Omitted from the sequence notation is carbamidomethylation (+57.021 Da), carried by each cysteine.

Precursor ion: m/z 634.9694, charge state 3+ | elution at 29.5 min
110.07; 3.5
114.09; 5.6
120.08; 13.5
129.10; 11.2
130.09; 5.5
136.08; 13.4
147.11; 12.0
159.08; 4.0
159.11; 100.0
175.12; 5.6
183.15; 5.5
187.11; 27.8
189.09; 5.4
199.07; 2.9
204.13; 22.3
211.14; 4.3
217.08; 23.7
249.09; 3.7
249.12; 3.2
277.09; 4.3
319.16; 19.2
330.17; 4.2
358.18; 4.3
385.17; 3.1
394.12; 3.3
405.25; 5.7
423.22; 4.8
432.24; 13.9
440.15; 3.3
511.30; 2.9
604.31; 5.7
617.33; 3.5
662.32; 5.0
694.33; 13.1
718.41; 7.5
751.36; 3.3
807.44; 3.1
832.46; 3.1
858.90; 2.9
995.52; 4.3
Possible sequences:
1. SVSELPIVHRDWLNGK + an iron(III) ion in place of three protons (+52.911 Da) (site open), probability 0.40
Measured neutral mass: 1901.886 Da
Peak identities: a2 (159.11), b2 (187.11), SE internal (217.08), y2 (204.13), y11++ (694.33), y1 (147.11), y1-H2O (129.10), LP-CO internal (183.15), y1-NH3 (130.09), SE-CO internal (189.09), LP internal (211.14), SEL internal (330.17), imm. H (110.07), b4-H2O (385.17), SE-H2O internal (199.07), y14++ (858.90)

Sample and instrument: Taxonomy: Homo sapiens. Sample conditions: strain: HEK293T; material: cell lysate; extract: anti-FLAG immunoprecipitate, 3×FLAG peptide eluate; time: 48 h after transfection. Digestion was done with trypsin. Acquired on Q Exactive HF with HCD.